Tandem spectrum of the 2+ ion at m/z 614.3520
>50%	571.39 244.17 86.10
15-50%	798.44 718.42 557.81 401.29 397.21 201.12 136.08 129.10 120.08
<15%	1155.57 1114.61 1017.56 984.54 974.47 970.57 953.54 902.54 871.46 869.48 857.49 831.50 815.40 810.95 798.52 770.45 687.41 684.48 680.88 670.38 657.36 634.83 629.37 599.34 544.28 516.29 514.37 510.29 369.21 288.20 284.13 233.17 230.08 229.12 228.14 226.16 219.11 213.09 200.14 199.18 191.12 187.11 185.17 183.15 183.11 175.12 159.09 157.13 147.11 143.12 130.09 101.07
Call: IPDAIFIVDPK
Probability correct: 75%
Other possibilities: LPDAIFIVDPK (20%)
I/L variants: identical fragment masses.
Annotated peaks, taking the likeliest candidate:
86.10  immonium L/I
120.08  immonium F
129.10  y1-H2O
130.09  y1-NH3
147.11  y1
183.15  a2
226.16  y2-H2O
244.17  y2
284.13  internal PDA
369.21  a4
397.21  b4
510.29  b5
544.28  internal PDAIF
557.81  y10++
657.36  b6
718.42  y6
770.45  b7
831.50  y7
902.54  y8
984.54  b9
1017.56  y9
1114.61  y10

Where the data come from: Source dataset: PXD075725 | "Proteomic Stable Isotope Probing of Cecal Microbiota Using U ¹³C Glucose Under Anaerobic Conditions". Sample details: organism: mouse cecal microbiota; treatment: 100% U-13C glucose labelling; medium: deoxygenated M9 medium with 0.3 g/L sodium thioglycolate; setting: anaerobic incubation. The digestion used trypsin. Instrument = Orbitrap Fusion Lumos; fragmentation = HCD.